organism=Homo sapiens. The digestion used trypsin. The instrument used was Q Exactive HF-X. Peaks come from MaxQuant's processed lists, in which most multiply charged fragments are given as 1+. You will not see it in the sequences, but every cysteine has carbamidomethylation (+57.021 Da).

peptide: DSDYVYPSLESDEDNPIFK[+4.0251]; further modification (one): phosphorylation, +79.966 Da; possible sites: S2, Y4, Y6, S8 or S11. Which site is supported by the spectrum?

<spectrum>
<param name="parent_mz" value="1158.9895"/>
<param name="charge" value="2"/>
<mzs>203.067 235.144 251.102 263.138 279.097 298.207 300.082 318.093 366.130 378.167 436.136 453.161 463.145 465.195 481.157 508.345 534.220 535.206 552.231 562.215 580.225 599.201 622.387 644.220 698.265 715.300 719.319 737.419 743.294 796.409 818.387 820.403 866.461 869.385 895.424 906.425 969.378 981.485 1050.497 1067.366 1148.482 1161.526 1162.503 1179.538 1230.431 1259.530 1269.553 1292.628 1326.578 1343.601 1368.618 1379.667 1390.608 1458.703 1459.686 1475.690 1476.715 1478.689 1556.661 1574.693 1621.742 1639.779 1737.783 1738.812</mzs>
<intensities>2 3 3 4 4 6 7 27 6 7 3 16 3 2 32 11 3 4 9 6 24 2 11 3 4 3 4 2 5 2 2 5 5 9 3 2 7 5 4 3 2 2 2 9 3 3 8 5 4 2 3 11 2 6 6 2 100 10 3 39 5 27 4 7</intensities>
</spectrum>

The modification must be on S11, not on S8, to fit y9 at 1148.482 and y11 at 1390.608. Modification at S11 explains b6 at 743.294, y11 at 1390.608 and y13 at 1574.693; modification at Y6 does not. Checked against b4 at 481.157, b5 at 580.225 and y13 at 1574.693: S11 fits, no fit for Y4. S11 is the modified position, so the peptide reads DSDYVYPSLES[+79.9663]DEDNPIFK[+4.0251].

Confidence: confident, 99%
Marked peaks: b2 at 203.07, YV-CO internal at 235.14, DY-CO internal at 251.10, YV internal at 263.14, DY internal at 279.10, y2 at 298.21, b3-H2O at 300.08, b3 at 318.09, SDY internal at 366.13, DYV internal at 378.17, a4 at 453.16, b4-H2O at 463.15, b4 at 481.16, y4 at 508.35, a5 at 552.23, b5-H2O at 562.22, b5 at 580.23, y5 at 622.39, y6 at 737.42, b6 at 743.29, y14-H3PO4(2+) at 820.40, y7 at 866.46, y14(2+) at 869.39, y8 at 981.49, y9-H3PO4 at 1050.50, y9 at 1148.48, y10-H3PO4 at 1179.54, y11-H3PO4 at 1292.63, y12-H3PO4 at 1379.67, y11 at 1390.61, y13-H3PO4 at 1476.72, y13 at 1574.69, y14-H3PO4 at 1639.78